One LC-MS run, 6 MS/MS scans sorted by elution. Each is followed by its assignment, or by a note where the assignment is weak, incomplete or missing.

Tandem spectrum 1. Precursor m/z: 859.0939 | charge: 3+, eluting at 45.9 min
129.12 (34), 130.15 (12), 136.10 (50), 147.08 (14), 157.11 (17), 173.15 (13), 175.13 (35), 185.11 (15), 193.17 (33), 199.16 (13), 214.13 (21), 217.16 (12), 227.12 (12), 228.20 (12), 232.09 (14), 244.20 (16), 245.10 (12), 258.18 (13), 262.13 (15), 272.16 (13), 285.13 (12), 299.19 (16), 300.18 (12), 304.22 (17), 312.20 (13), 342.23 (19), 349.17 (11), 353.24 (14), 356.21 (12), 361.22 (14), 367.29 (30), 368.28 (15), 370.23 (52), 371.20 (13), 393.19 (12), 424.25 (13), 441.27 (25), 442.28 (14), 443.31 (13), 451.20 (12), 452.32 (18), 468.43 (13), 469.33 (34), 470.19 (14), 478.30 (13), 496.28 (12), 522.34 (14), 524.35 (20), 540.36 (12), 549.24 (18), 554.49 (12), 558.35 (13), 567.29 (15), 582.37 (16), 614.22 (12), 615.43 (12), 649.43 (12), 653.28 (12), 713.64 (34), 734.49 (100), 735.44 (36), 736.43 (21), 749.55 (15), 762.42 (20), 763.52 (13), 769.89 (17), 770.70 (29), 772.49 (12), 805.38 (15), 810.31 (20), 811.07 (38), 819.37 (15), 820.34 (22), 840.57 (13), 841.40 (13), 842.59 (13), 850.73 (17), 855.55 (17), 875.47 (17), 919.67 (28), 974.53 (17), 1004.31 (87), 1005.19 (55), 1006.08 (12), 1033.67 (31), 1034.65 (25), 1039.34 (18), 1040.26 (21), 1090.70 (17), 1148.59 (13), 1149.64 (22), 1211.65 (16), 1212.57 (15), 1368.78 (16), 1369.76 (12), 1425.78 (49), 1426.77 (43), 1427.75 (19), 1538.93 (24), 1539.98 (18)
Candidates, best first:
- SSGYTAPSNAVIGGYDNGKPLYVSR isolated at M+2 (95%)
Explained intensity: 36% | Measured neutral mass: 2574.260 Da (M+2 peak) | Stretches of unproven order: S1-G3, Y4-T5, P7-V11, I12-G13, G14-D16, G18-K19, P20-L21, S24-R25
Marked peaks:
Imm-Y	136.10
a2	147.08
b2-H2O or y1-H2O	157.11
b2 or y1	175.13
b3-H2O	214.13
b3	232.09
y2-H2O	244.20
y2	262.13
y3	361.22
b5-H2O	478.30
b5	496.28
y4	524.35
b6	567.29
y13++ or b15++	713.64
y6	734.49
y6 M+1	735.44
y14++	769.89
y8	919.67
y19++	1004.31
y9	1033.67
y9 M+1	1034.65
b12 or y10	1148.59
y12	1368.78
y12 M+1	1369.76
y13 or b15	1425.78
y14	1538.93
y14 M+1	1539.98

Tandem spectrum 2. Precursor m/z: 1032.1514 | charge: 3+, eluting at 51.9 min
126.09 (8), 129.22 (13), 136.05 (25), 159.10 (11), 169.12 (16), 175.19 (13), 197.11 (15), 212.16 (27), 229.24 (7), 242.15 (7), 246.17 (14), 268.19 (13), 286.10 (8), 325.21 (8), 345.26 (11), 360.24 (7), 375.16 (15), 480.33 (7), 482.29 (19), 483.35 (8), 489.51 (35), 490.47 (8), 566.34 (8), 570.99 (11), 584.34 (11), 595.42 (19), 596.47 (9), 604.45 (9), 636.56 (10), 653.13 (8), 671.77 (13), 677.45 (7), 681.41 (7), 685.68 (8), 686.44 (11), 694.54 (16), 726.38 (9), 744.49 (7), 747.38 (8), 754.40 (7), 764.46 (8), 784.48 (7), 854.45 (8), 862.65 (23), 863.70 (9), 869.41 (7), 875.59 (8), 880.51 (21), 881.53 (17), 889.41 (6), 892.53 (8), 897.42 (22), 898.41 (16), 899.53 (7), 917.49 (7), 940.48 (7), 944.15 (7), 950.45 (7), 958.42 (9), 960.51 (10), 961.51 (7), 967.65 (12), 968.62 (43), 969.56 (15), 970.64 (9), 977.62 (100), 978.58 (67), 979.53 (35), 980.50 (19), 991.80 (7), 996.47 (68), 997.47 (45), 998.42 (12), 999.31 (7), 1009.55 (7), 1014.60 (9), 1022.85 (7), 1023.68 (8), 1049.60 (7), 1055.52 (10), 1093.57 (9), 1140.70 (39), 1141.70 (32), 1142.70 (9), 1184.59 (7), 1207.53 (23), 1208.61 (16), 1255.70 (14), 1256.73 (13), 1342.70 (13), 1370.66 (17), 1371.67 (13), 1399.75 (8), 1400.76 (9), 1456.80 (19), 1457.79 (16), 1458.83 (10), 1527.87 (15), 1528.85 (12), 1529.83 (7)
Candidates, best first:
- WEDASHGNVPNYPVAGGSDYPGEVLHVAR isolated at M+1 (98%)
Explained intensity: 61% | Measured neutral mass: 3093.432 Da (M+1 peak) | Stretches of unproven order: W1-H6, G7-N8, P13-V14, G22-E23
Marked peaks:
Imm-Y	136.05
y1	175.19
y2-NH3	229.24
y2	246.17
y3	345.26
y4	482.29
y4 M+1	483.35
y9++	489.51
y10++	570.99
y5	595.42
y5 M+1	596.47
b11++	604.45
y6-NH3	677.45
y6	694.54
b6	726.38
y15++	764.46
y17++	862.65
a8	869.41
y8	880.51
b8	897.42
y18++	944.15
b19-H2O++	968.62
y9	977.62
y9 M+1	978.58
b9	996.47
b9 M+1	997.47
y20++	1049.60
b10	1093.57
y10	1140.70
y10 M+1	1141.70
y23++	1184.59
b11	1207.53
b11 M+1	1208.61
y11	1255.70
y11 M+1	1256.73
y12	1342.70
b12	1370.66
b12 M+1	1371.67
y13	1399.75
y14	1456.80
y14 M+1	1457.79
y15	1527.87
y15 M+1	1528.85

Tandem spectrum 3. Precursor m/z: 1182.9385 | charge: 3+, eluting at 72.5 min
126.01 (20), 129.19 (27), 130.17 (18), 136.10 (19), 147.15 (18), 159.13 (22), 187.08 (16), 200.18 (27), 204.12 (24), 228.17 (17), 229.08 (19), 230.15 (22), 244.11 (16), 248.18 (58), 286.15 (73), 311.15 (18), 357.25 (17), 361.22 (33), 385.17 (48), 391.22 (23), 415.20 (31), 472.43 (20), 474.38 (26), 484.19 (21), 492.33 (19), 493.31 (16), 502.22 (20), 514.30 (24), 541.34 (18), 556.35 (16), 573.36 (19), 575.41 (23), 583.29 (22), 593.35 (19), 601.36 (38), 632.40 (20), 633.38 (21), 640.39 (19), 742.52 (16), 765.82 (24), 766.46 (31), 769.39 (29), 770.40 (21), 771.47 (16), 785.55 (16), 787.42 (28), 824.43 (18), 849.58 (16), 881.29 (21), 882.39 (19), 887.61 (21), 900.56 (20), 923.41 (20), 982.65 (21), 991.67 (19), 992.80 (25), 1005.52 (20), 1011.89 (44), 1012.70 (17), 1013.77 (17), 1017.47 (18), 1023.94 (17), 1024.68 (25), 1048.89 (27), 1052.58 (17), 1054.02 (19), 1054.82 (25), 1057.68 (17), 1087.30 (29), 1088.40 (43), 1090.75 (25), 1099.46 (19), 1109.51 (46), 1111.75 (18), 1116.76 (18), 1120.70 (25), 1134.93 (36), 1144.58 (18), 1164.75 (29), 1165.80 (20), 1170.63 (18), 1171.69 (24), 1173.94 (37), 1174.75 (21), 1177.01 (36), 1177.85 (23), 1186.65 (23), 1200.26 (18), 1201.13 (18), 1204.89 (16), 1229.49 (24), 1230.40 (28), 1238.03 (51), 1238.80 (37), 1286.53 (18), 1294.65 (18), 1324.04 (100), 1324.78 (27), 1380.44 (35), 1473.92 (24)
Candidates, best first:
- ADVVESWIGDKEGIANSEDIGRDLSSVQTLITK isolated at M+1 (80%)
- ADVVESWIGDKEGIAN(deam)SEDIGRDLSSVQTLITK (10%)
- ADVVESWIGDKEGIANSEDIGRDLSSVQ(deam)TLITK (5%)
Measured neutral mass: 3545.794 Da (M+1 peak)
Marked peaks (first sequence):
y1	147.15
Imm-W	159.13
b2	187.08
y2-H2O	230.15
y2	248.18
b3	286.15
a4	357.25
y3	361.22
b4	385.17
y4	474.38
b5	514.30
y5	575.41
b6-H2O	583.29
b6	601.36
b7-H2O	769.39
b7	787.42
b8	900.56
y28+++	1011.89
y21++	1109.51
b22++	1171.69
y22++	1173.94
prec-H2O+++	1177.01
y11-H2O	1186.65
y23++	1238.03
y25++	1324.04
y26++	1380.44

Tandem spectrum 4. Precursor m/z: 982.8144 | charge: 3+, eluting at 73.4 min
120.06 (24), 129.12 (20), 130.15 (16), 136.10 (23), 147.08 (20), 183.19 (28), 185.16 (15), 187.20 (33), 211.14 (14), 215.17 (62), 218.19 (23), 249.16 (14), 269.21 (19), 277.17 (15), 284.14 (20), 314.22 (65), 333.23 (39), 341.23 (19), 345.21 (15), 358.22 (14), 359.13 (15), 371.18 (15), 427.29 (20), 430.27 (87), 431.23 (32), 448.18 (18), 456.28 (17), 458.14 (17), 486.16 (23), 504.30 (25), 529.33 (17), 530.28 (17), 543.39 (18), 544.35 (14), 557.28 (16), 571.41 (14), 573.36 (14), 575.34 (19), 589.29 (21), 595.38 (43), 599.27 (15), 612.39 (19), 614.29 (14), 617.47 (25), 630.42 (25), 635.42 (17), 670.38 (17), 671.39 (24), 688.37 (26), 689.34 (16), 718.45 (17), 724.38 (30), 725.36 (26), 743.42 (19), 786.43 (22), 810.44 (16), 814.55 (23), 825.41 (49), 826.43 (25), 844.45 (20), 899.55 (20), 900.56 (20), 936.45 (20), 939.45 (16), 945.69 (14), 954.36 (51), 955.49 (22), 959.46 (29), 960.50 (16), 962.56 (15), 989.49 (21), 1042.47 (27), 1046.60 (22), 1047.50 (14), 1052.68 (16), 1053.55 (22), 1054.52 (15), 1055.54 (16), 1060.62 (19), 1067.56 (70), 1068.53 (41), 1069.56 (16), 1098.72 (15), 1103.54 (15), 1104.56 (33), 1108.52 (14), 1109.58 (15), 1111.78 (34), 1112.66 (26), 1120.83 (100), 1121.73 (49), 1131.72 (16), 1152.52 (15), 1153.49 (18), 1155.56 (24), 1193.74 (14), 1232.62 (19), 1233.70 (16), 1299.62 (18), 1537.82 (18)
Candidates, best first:
- GTVTYIAPPGNYTITDTILETEFDGEK isolated at M+1 (90%)
Explained intensity: 37% | Measured neutral mass: 2945.421 Da (M+1 peak) | Stretches of unproven order: G1-I6, P8-I18, G25-E26
Marked peaks:
Imm-F	120.06
y1-H2O	129.12
Imm-Y	136.10
y1	147.08
y3	333.23
b4-H2O	341.23
y4-H2O	430.27
y4-H2O M+1	431.23
y4	448.18
b5-H2O	504.30
y5	595.38
b6	635.42
b7-H2O	688.37
y6	724.38
y7	825.41
y7 M+1	826.43
y8-H2O	936.45
y8	954.36
y8 M+1	955.49
b11-H2O	1053.55
b11-H2O M+1	1054.52
y9	1067.56
y9 M+1	1068.53
b21++	1111.78
y20++	1120.83

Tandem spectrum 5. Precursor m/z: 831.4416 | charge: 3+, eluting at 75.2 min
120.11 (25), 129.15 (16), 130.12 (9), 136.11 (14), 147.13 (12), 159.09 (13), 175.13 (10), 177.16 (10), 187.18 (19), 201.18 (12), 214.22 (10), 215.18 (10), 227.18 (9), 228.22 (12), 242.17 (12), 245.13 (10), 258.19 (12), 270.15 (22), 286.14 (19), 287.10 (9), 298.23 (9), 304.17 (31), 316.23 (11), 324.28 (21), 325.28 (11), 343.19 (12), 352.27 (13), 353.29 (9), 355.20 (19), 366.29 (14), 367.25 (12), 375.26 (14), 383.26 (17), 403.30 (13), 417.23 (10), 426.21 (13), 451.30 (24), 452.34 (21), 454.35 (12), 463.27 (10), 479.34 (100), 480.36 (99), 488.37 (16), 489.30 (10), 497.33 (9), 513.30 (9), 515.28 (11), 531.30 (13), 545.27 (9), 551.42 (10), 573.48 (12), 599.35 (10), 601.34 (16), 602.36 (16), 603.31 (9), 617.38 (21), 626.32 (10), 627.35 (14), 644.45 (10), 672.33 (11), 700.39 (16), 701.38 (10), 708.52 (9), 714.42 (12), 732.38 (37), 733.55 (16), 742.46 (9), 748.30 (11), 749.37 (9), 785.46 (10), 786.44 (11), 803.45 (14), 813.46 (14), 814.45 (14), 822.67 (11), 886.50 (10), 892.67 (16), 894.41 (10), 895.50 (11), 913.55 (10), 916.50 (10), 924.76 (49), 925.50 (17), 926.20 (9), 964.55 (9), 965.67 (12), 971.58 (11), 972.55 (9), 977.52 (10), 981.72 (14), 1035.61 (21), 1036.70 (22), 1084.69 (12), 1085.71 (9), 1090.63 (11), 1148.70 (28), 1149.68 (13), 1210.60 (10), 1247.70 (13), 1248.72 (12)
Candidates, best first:
- TSDVQLPDGIAFVIANSLVEM(ox)KK isolated at M+1 (99%)
Explained intensity: 22% | Measured neutral mass: 2491.303 Da (M+1 peak) | Stretches of unproven order: T1-D3, P7-G9, I10-F12, N16-V19, E20-K22
Marked peaks:
Imm-F	120.11
y1	147.13
b3-H2O	286.14
b3	304.17
b4	403.30
b5-H2O	513.30
b5	531.30
y4	551.42
b6-H2O	626.32
b6-NH3	627.35
b6	644.45
b13++	672.33
b9-H2O	895.50
b9	913.55
y17++	924.76
y8	964.55
y9	1035.61
y10	1148.70
y10 M+1	1149.68
y11	1247.70
y11 M+1	1248.72

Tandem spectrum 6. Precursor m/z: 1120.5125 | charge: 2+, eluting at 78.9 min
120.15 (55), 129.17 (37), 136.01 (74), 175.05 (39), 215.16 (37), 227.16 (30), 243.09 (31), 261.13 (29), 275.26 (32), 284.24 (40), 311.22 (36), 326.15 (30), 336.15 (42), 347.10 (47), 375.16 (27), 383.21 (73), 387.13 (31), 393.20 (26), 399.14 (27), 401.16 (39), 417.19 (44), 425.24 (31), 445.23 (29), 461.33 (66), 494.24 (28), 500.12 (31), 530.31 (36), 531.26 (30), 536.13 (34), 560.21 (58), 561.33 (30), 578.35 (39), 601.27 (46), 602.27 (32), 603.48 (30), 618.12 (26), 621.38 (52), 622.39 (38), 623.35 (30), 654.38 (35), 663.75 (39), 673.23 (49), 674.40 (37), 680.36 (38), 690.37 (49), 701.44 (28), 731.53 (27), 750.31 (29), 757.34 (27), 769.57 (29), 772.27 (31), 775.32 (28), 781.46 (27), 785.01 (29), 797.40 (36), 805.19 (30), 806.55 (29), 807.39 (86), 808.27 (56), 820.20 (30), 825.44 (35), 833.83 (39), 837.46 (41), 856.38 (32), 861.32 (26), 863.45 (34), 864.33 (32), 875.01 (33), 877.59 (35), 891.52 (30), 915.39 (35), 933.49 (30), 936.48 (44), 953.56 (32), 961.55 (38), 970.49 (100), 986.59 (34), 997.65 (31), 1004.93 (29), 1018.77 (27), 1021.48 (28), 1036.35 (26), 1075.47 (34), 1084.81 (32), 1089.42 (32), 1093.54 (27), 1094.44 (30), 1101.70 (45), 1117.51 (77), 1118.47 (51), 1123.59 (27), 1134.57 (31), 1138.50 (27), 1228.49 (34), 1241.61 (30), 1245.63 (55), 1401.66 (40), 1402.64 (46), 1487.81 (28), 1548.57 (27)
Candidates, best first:
- ELGYDLFGVQFYGEC(cam)WAGK isolated at M+1 (99%)
Explained intensity: 26% | Measured neutral mass: 2239.010 Da (M+1 peak) | Stretches of unproven order: E1-L2, G3-D5, L6-F7, G8-V9, A17-K19
Marked peaks:
Imm-F	120.15
y1-H2O	129.17
Imm-Y	136.01
a2	215.16
b2	243.09
y3	275.26
b4-H2O	445.23
y4	461.33
b5	578.35
y5	621.38
y12++	701.44
y6	750.31
y7	807.39
y7 M+1	808.27
y8	970.49
y9	1117.51
y9 M+1	1118.47
y10	1245.63
y12	1401.66

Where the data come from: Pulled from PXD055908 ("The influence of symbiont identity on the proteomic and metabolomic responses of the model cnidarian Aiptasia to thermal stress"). Taxon: Exaiptasia diaphana. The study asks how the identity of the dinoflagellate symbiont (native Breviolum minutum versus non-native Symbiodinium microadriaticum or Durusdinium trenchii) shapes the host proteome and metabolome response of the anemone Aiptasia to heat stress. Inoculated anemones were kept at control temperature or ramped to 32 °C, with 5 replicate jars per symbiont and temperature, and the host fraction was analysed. Host fraction separated from symbionts by centrifugation, freeze-dried; proteins from metabolite-extraction pellet by filter-aided prep (SDC, reduction, alkylation, trypsin), C18 desalting; nanoLC C18 gradient, Orbitrap Fusion Lumos DDA top-20 HCD, ion-trap MS2. Conditions of this sample: material: host tissue fraction (symbionts removed). Protein digestion was performed with trypsin. Tandem mass spectra were obtained on Orbitrap Fusion Lumos by means of HCD fragmentation. Fragments were measured at unit resolution, so match them within 0.5 m/z.